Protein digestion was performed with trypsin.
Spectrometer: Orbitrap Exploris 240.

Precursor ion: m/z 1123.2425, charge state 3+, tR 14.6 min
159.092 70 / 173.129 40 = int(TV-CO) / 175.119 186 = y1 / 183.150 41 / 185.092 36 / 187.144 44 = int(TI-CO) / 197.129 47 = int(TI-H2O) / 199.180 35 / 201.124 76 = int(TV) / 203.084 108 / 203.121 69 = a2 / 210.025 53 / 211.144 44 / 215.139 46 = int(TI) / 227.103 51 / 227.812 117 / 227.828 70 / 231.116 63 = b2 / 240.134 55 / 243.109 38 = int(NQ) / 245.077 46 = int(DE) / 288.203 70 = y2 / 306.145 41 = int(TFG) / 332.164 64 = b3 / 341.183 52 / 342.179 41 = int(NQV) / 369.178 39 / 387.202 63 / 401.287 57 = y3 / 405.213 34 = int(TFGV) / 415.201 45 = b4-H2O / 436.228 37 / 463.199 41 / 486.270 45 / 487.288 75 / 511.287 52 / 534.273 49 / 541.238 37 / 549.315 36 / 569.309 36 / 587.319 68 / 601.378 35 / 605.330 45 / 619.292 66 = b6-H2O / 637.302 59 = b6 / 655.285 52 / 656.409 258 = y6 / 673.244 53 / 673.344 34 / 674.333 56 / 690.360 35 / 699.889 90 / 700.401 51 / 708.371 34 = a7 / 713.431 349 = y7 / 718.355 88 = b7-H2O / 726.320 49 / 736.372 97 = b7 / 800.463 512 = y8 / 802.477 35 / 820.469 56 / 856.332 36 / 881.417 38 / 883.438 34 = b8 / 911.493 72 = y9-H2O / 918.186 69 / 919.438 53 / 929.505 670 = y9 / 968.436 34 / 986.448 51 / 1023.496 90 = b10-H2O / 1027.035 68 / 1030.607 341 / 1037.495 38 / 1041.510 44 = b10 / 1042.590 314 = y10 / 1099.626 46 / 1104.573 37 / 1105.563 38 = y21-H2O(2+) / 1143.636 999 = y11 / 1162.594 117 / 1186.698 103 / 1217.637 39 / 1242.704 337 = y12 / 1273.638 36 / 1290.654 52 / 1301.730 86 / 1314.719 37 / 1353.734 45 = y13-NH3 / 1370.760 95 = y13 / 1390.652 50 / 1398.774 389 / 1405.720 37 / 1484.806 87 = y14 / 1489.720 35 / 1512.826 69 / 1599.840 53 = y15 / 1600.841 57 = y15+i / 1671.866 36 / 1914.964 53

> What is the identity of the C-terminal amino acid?
Arginine [R].

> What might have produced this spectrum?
{"VMTTFGVFGTVLSIDEADNQVTIESGPGTILR": 0.99}

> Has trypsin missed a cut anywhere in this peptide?
Zero missed sites.